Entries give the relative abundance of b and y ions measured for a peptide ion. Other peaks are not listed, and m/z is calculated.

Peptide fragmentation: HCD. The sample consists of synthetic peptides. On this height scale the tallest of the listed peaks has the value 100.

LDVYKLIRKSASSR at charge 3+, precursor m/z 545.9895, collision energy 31
175.119 9 y(1)
229.118 27 b(2)
262.151 1 y(2)
318.177 2 y(6)^2+
328.187 16 b(3)
396.228 6 y(7)^2+
420.220 2 y(4)
452.770 17 y(8)^2+
491.250 2 b(4)
501.311 5 b(8)^2+
507.252 4 y(5)
509.312 40 y(9)^2+
565.358 4 b(9)^2+
573.359 62 y(10)^2+
635.347 5 y(6)
654.891 100 y(11)^2+
704.425 58 y(12)^2+
731.425 2 b(13)^2+
732.429 3 b(6)
761.939 58 y(13)^2+

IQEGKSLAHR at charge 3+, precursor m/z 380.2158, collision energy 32
156.593 1 y(2)^2+
175.119 45 y(1)
192.111 3 y(3)^2+
242.150 10 b(2)
248.653 1 y(4)^2+
292.169 4 y(5)^2+
312.178 26 y(2)
356.217 5 y(6)^2+
371.193 1 b(3)
383.215 56 y(3)
384.727 18 y(7)^2+
449.249 9 y(8)^2+
496.299 31 y(4)
513.278 2 y(9)^2+
583.331 100 y(5)
643.341 1 b(6)
711.426 6 y(6)
768.448 27 y(7)
897.490 4 y(8)

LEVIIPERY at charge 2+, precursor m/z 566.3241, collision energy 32
182.081 1 y(1)
243.134 94 b(2)
282.642 3 y(4)^2+
338.182 7 y(2)
339.184 3 y(5)^2+
342.202 46 b(3)
455.286 11 b(4)
467.225 1 y(3)
564.278 100 y(4)
568.370 1 b(5)
677.362 60 y(5)
790.446 61 y(6)
889.514 55 y(7)
1018.557 7 y(8)

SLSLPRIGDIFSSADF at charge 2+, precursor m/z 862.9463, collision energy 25
166.086 38 y(1)
201.123 64 b(2)
281.113 100 y(2)
288.155 66 b(3)
352.150 20 y(3)
401.239 13 b(4)
439.182 19 y(4)
470.267 4 b(9)^2+
498.292 1 b(5)
526.214 29 y(5)
526.809 14 b(10)^2+
600.343 19 b(11)^2+
643.859 13 b(12)^2+
654.393 15 b(6)
662.830 24 y(12)^2+
673.283 27 y(6)
687.375 5 b(13)^2+
719.372 9 y(13)^2+
722.893 6 b(14)^2+
762.888 7 y(14)^2+
767.477 23 b(7)
780.407 20 b(15)^2+
786.367 4 y(7)
824.499 10 b(8)
939.526 49 b(9)
958.415 3 y(9)
1052.610 98 b(10)
1071.499 2 y(10)
1199.678 96 b(11)
1227.600 4 y(11)
1286.710 48 b(12)
1324.653 87 y(12)
1373.742 30 b(13)
1437.737 8 y(13)
1444.779 36 b(14)
1524.769 19 y(14)
1559.806 11 b(15)

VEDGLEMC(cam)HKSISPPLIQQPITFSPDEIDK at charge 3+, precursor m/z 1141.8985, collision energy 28
147.113 11 y(1)
229.118 9 b(2)
262.140 14 y(2)
375.224 6 y(3)
401.167 7 b(4)
504.266 10 y(4)
514.251 7 b(5)
631.319 8 y(11)^2+
643.293 6 b(6)
716.346 49 y(6)
792.363 10 b(14)^2+
803.378 42 y(7)
897.432 21 b(16)^2+
950.447 22 y(8)
953.974 10 b(17)^2+
969.515 34 y(17)^2+
1018.003 13 b(18)^2+
1051.494 39 y(9)
1071.423 6 b(9)
1082.032 12 b(19)^2+
1164.578 10 y(10)
1199.518 10 b(10)
1261.631 100 y(11)
1389.690 8 y(12)
1399.634 9 b(12)
1486.667 20 b(13)
1517.748 7 y(13)

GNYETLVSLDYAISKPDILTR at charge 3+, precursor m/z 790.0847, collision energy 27
172.072 25 b(2)
175.119 5 y(1)
335.135 21 b(3)
464.178 7 b(4)
502.335 10 y(4)
557.335 5 y(10)^2+
565.225 8 b(5)
638.867 12 y(11)^2+
678.309 5 b(6)
696.380 14 y(12)^2+
714.414 42 y(6)
752.922 15 y(13)^2+
777.378 5 b(7)
796.438 96 y(14)^2+
842.509 7 y(7)
845.972 100 y(15)^2+
902.514 48 y(16)^2+
929.541 37 y(8)
953.038 82 y(17)^2+
990.502 5 b(18)^2+
1017.560 42 y(18)^2+
1042.625 14 y(9)
1099.091 15 y(19)^2+
1113.663 13 y(10)
1276.726 7 y(11)
1391.753 10 y(12)
1591.869 6 y(14)

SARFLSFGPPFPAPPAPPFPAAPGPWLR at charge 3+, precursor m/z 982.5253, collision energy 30
175.119 10 y(1)
482.772 5 y(9)^2+
530.782 4 b(10)^2+
604.317 5 b(11)^2+
628.357 4 y(5)
653.359 92 y(12)^2+
688.362 6 b(13)^2+
725.409 9 y(6)
736.888 10 b(14)^2+
737.404 13 y(14)^2+
785.414 5 b(15)^2+
785.930 100 y(15)^2+
796.446 5 y(7)
809.430 7 b(7)
866.452 10 b(8)
869.459 6 b(17)^2+
869.975 7 y(17)^2+
964.536 24 y(9)
1040.562 8 y(20)^2+
1075.565 6 b(21)^2+
1207.626 16 b(11)
1208.657 21 y(11)
1305.710 22 y(12)
1375.716 41 b(13)
1376.747 28 y(13)
1473.800 10 y(14)
1570.853 7 y(15)
1640.858 14 b(16)
1641.890 11 y(16)

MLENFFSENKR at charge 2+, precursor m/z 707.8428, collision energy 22
175.119 16 y(1)
245.132 45 b(2)
303.214 5 y(2)
374.174 25 b(3)
417.257 13 y(3)
488.217 13 b(4)
521.259 43 y(8)^2+
546.299 8 y(4)
585.781 100 y(9)^2+
633.331 43 y(5)
635.286 25 b(5)
642.323 36 y(10)^2+
780.400 69 y(6)
782.354 6 b(6)
927.468 22 y(7)
998.429 3 b(8)
1041.511 30 y(8)
1170.554 29 y(9)
1240.567 4 b(10)
1283.638 4 y(10)

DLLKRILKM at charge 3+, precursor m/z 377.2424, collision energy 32
150.058 96 y(1)
229.118 45 b(2)
278.153 44 y(2)
313.703 8 b(5)^2+
391.237 7 y(3)
394.762 37 y(6)^2+
451.304 100 y(7)^2+
490.834 7 b(8)^2+
504.321 12 y(4)
626.398 14 b(5)
660.423 22 y(5)
739.482 6 b(6)
788.518 38 y(6)
852.567 9 b(7)

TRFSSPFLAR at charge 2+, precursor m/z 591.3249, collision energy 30
175.119 76 y(1)
246.156 5 y(2)
258.156 25 b(2)
338.674 5 b(6)^2+
405.224 4 b(3)
468.751 6 b(8)^2+
540.801 13 y(9)^2+
579.289 18 b(5)
603.361 22 y(5)
690.393 21 y(6)
777.425 40 y(7)
823.410 41 b(7)
924.494 100 y(8)
936.494 45 b(8)
1007.531 44 b(9)